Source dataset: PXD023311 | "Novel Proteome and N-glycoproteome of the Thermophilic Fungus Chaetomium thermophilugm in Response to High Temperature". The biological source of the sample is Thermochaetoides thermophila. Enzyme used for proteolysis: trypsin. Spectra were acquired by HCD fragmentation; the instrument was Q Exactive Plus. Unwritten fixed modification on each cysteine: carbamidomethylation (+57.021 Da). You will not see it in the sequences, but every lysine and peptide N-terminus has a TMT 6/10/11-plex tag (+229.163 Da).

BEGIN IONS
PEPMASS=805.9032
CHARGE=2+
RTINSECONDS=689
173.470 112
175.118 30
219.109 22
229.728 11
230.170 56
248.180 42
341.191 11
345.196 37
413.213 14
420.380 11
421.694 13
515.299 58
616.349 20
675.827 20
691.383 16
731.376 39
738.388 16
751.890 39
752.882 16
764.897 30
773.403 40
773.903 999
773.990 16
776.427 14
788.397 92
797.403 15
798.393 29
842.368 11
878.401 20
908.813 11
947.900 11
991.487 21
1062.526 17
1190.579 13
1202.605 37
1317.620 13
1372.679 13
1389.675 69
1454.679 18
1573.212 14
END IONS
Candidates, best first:
- DGGGSSTSIAQM[+15.9949]VR [strong]
PTMs: oxidation on M12
Molecular formula: C61[13C]4H112N19[15N]O25S
Theoretical neutral mass: 1609.7933 Da
Precursor error: -0.9 ppm
Cleavages seen: 6 of 13
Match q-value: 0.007
Protein match: Carboxylic ester hydrolase (CTHT_0055310, G0SBZ2)
Species: Chaetomium thermophilum
Observed mass: 1609.792 Da
Fragment assignments: {"prec-CH4SO++": 773.903, "tag ion": 230.170, "b1": 345.196, "y13-CH4SO": 1202.605, "y1": 175.118, "b9": 991.487, "b8": 878.401, "b10": 1062.526, "b13-CH4SO": 1372.679, "b11": 1190.579}